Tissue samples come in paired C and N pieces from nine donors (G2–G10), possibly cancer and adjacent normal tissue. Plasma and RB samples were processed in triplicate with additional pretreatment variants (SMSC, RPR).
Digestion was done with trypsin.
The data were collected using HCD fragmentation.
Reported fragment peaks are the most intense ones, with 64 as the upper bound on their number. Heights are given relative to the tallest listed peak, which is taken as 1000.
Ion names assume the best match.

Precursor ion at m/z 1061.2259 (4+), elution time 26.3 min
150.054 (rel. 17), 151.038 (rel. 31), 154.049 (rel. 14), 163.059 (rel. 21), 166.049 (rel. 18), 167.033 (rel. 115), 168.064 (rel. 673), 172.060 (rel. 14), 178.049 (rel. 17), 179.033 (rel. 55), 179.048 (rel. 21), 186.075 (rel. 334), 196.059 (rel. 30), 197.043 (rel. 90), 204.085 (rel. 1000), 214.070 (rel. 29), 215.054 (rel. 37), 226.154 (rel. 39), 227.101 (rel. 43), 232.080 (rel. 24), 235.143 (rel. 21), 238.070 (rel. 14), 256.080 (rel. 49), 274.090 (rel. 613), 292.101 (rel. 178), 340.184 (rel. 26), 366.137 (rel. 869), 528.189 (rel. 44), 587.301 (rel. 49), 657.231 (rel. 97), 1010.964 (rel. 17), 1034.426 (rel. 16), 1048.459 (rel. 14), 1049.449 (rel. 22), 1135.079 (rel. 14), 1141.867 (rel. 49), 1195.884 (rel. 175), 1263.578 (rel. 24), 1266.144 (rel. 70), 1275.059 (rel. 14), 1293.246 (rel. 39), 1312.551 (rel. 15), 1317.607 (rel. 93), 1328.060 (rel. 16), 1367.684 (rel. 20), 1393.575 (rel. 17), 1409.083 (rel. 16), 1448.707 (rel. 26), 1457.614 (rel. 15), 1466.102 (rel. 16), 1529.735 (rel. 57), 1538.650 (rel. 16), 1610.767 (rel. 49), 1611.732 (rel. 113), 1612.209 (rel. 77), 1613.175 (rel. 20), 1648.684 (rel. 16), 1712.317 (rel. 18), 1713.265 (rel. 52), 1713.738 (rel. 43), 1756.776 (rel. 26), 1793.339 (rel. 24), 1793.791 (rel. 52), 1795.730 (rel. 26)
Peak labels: none
First choice: no confident match